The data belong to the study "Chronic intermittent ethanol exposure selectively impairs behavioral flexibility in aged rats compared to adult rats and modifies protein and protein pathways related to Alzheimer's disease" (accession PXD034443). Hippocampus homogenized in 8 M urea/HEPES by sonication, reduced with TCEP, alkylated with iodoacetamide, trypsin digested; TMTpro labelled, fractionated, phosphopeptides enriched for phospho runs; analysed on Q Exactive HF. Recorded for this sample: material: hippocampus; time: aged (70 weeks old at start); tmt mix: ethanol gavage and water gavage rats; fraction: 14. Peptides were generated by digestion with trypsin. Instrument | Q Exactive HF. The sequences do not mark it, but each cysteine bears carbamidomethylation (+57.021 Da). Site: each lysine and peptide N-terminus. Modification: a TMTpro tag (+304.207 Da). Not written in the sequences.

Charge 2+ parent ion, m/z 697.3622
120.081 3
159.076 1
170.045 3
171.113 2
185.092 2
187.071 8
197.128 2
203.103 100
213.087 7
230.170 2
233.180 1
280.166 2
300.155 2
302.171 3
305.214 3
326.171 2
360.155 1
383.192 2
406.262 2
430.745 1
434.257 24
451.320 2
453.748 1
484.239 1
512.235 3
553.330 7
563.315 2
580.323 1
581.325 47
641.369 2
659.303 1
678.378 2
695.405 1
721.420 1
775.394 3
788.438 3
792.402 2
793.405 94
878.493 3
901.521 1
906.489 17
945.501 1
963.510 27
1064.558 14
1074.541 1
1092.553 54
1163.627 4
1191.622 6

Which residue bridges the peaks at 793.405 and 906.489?
A residue mass of 113.084, that of leucine or isoleucine (L/I), matches the observed gap of 113.084.

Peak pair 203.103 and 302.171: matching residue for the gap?
The peaks are 99.068 apart, matching valine (V) with residue mass 99.068.

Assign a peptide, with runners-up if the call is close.
#1 EFPDLGEVPS, probability 99%

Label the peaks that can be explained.
203.103 y2, 793.405 b4, 1092.553 b7, 581.325 b2, 963.510 b6, 434.257 b1, 906.489 b5, 1064.558 a7, 187.071 int(GE), 213.087 int(PD), 553.330 a2, 1191.622 b8, 1163.627 a8, 302.171 y3, 512.235 int(PDLGE), 878.493 a5, 305.214 intact tag, 120.081 immonium F, 775.394 b4-H2O, 300.155 int(LGE), 406.262 a1, 678.378 b3, 326.171 int(PDL), 383.192 int(PDLG), 171.113 int(LG), 563.315 b2-H2O, 185.092 y2-H2O, 197.128 int(VP), 1074.541 b7-H2O, 945.501 b6-H2O, 360.155 int(FPD), 159.076 int(GE-CO)